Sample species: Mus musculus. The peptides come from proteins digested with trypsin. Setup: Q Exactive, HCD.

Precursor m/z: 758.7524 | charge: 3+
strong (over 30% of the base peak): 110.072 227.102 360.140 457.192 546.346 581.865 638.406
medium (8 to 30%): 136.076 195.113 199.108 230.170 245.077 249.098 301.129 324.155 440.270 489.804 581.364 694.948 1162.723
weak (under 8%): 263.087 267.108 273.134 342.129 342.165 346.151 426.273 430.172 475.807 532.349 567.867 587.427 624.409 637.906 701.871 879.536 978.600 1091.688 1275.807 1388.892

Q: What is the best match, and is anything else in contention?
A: [TMT6plex]-K[TMT6plex]YEVLALLYHEPPED [0.99]

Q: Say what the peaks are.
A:
| m/z | ion |
|---|---|
| 263.087 | y2 |
| 360.140 | y3 |
| 457.192 | y4 |
| 587.427 | b1 |
| 879.536 | b3 |
| 440.270 | b3 2+ |
| 978.600 | b4 |
| 489.804 | b4 2+ |
| 1091.688 | b5 |
| 546.346 | b5 2+ |
| 1162.723 | b6 |
| 581.865 | b6 2+ |
| 1275.807 | b7 |
| 638.406 | b7 2+ |
| 1388.892 | b8 |
| 694.948 | b8 2+ |
| 245.077 | y2-H2O |
| 342.129 | y3-H2O |
| 195.113 | int. PP |
| 199.108 | int. EP-CO |
| 227.102 | int. EP |
| 249.098 | int. HE-H2O |
| 267.108 | int. HE |
| 273.134 | int. YH-CO |
| 301.129 | int. YH |
| 324.155 | int. EPP |
| 430.172 | int. YHE |
| 110.072 | H immonium |
| 136.076 | Y immonium |
| 230.170 | cleaved tag |

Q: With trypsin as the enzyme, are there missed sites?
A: 1, on the C-terminal side of K1.

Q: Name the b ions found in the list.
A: b1, b3, b4, b5, b6, b7 and b8.

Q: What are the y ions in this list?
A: y2, y3 and y4.